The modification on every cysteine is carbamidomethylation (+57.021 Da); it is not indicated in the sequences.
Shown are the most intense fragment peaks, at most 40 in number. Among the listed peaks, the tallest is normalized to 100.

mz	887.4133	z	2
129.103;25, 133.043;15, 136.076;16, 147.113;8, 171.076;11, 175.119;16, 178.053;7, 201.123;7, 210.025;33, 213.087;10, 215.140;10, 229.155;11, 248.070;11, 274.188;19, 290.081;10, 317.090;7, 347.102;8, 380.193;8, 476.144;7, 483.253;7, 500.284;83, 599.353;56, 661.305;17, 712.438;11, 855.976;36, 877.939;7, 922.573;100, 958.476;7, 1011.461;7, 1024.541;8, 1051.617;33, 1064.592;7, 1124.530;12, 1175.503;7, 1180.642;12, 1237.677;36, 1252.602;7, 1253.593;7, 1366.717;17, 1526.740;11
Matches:
#1 SCCEGEEPLIVPEVR, confident, 99%
Mods: only the fixed ones; Formula: C73H120N20O27S2; Calculated mass: 1772.8073 Da; Error: +2.7 ppm; Explained intensity: 61%; Observed mass: 1772.812 Da
Ion assignments: 133.04 (imm C(cam)), 175.12 (y1), 248.07 (b2), 274.19 (y2), 290.08 (internal CE), 347.10 (internal CEG), 476.14 (internal CEGE), 483.25 (y4-NH3), 500.28 (y4), 599.35 (y5), 712.44 (y6), 922.57 (y8), 1051.62 (y9), 1237.68 (y11), 1366.72 (y12), 1526.74 (y13)

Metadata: Sample origin: Homo sapiens. Sample details: material: lung tissue; clinical group: lung adenocarcinoma tumor; method: nanoLC-MS/MS, Q Exactive Plus, data-dependent, label-free. Ions fragmented via HCD.